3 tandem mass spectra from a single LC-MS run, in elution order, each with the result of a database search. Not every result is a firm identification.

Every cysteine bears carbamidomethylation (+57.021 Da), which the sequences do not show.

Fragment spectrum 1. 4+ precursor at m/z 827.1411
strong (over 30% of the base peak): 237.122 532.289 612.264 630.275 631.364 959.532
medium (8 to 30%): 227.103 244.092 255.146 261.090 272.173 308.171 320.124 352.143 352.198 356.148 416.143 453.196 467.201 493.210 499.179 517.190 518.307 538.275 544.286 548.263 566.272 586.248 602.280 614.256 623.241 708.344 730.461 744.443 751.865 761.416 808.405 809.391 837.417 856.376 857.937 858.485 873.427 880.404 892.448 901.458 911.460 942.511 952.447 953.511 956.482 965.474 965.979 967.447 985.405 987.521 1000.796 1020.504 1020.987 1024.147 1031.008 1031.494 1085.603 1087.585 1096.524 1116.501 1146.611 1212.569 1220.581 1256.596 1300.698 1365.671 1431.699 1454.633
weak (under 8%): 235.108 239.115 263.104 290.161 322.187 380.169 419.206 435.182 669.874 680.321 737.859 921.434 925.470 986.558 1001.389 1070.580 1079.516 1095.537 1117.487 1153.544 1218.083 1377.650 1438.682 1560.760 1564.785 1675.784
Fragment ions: 237.122 y2, 308.171 int. HVA, 322.187 int. LAH, 352.143 b3-CH4SO, 352.198 int. HTI, 356.148 int. PEE, 380.169 int. NQH, 416.143 b3, 453.196 b4-CH4SO, 467.201 int. SNQH, 493.210 b8²⁺, 499.179 b4-H2O, 517.190 b4, 518.307 int. PVLAH, 544.286 y5, 602.280 a5, 612.264 b5-H2O, 630.275 b5, 751.865 b13²⁺, 808.405 b14²⁺, 856.376 b7, 857.937 b15²⁺, 873.427 y8, 892.448 b16-H2O²⁺, 901.458 b16²⁺, 921.434 b24³⁺, 956.482 b17-H2O²⁺, 965.474 b17²⁺, 965.979 b17²⁺ M+1, 985.405 b8, 1031.008 b18²⁺, 1095.537 b19²⁺, 1116.501 y10, 1365.671 b12
Candidate peptides:
  MM(+15.99)HTIPEEPVLAHIVSQMENESNQHVAAF, low, 55%
  M(+15.99)MHTIPEEPVLAHIVSQMENESNQHVAAF, low, 40%
The peaks do not settle the modification site.
Measured neutral mass: 3304.535 Da

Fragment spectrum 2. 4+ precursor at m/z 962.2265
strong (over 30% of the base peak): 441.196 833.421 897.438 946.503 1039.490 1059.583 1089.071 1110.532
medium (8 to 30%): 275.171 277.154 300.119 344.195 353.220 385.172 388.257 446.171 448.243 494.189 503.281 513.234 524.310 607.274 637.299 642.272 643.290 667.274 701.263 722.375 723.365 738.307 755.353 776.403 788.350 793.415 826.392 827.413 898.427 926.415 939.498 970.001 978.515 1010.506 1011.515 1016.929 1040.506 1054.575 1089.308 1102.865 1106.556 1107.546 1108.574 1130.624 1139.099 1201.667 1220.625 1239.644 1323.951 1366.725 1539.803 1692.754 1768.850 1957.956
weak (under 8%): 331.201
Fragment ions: 275.171 y2, 300.119 b3-H2O, 353.220 int. PAIA, 385.172 int. PATD, 388.257 y3, 441.196 int. PIDD, 446.171 int. GCLD, 503.281 y4, 513.234 int. PATDQ, 642.272 int. PATDQE, 643.290 b6, 776.403 y6, 833.421 y7, 926.415 b9, 946.503 y8, 970.001 y18-NH3²⁺, 978.515 y18²⁺, 1039.490 b10, 1059.583 y9, 1110.532 b11, 1130.624 y10, 1201.667 y11
Candidate peptides:
  TSEPIDDPAIAYSSSGGGALPATDQELAALLGCLDIQK picked at isotope +1, fairly high, 90%
Formula: C165H266N42O61S | Theoretical neutral mass: 3843.8724 Da | Measured neutral mass: 3844.877 Da (M+1 peak) | Residues whose order the peaks leave open: T1-D6, D7-A9, Y12-L20, P21-L27, C33-L34, Q37-K38

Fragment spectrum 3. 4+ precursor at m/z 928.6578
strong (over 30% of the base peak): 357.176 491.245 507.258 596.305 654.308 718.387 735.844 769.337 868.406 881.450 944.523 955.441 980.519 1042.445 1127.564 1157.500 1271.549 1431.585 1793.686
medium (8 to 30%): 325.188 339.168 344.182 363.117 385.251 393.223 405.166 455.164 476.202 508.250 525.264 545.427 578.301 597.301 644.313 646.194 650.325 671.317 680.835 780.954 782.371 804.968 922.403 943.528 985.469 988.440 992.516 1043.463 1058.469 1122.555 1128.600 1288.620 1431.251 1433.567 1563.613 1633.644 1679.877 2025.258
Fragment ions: 325.188 int. INP, 339.168 b3-H2O, 344.182 int. LTE, 357.176 b3, 363.117 int. CAM, 405.166 int. MIC, 476.202 int. AMIC, 491.245 y4, 507.258 b5-H2O, 508.250 b5-NH3, 525.264 b5, 578.301 b6-H2O, 596.305 b6, 654.308 y5, 769.337 y6, 782.371 b8, 868.406 y7, 955.441 y8, 1058.469 b10, 1157.500 y10, 1271.549 y11, 1431.585 y12, 1633.644 y14, 1793.686 y15
Candidate peptides:
  EINPAAGEFESLTELAMICAMCNDSSVDYNETK picked at isotope +2, fairly high, 90%
Formula: C154H241N39O59S4 | Theoretical neutral mass: 3708.5940 Da | Measured neutral mass: 3710.602 Da (M+2 peak) | Residues whose order the peaks leave open: E1-N3, P4-A5, G7-E8, F9-E10, S11-I18, A20-M21, D24-S25, N30-K33

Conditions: Enzyme used for proteolysis: trypsin. Peptide fragmentation: HCD.